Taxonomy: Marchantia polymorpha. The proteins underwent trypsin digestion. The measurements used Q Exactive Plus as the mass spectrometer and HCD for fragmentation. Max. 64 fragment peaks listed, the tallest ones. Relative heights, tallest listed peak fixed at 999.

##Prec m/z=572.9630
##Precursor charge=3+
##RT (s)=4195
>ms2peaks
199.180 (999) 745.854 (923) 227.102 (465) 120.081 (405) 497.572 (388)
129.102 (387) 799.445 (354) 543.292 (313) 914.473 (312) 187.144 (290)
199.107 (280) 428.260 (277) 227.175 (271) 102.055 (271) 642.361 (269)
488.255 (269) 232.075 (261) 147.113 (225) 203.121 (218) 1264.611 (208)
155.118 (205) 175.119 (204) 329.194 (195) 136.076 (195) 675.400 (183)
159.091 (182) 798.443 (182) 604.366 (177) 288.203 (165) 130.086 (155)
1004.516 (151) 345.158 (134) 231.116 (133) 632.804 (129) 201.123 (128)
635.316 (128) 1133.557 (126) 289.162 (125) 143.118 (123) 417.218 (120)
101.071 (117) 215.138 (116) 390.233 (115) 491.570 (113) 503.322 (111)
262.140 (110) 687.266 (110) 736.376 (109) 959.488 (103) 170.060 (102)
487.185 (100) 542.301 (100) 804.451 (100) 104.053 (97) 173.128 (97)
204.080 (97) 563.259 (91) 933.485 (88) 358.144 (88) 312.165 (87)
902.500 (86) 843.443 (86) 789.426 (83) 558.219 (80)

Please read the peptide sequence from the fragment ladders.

The precursor at m/z 572.9630, charge 3+, has a neutral mass of 1715.867 Da.

y ladder from the C-terminus, baseline water + proton = 19.018:
y1 147.113: +128.095 = K
y2 262.140: +115.027 = D
y3 390.233: +128.093 = K
y4 503.322: +113.089 = L/I
y5 604.366: +101.044 = T
y6 675.400: +71.034 = A
y7 804.451: +129.051 = E
y8 933.485: +129.034 = E
y9 1004.516: +71.031 = A
y10 1133.557: +129.041 = E
y11 1264.611: +131.054 = M
Step from the last y ion to MH+: 452.26 = a stretch of undetermined residues

So far the sequence reads (452.26 Da)MEAEEATLKDK, with masses in place of the unread parts. Mass does not tell L from I, so L stands for either.

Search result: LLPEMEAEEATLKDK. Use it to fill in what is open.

- LLPE: calculated 452.263, observed 452.26
The peptide's calculated mass is 1715.865 Da.

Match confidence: very high, 99%
Interpreted peaks:
102.055: Imm-E
104.053: Imm-M
129.102: y1-H2O
130.086: y1-NH3
147.113: y1
199.180: a2
227.175: b2
262.140: y2
329.194: y6-H2O 2+
358.144: internal PEM
390.233: y3
487.185: internal PEME
497.572: y13 3+
503.322: y4
558.219: internal PEMEA
604.366: y5
632.804: y11 2+
675.400: y6
687.266: internal PEMEAE
745.854: y13 2+
804.451: y7
933.485: y8
1004.516: y9
1133.557: y10
1264.611: y11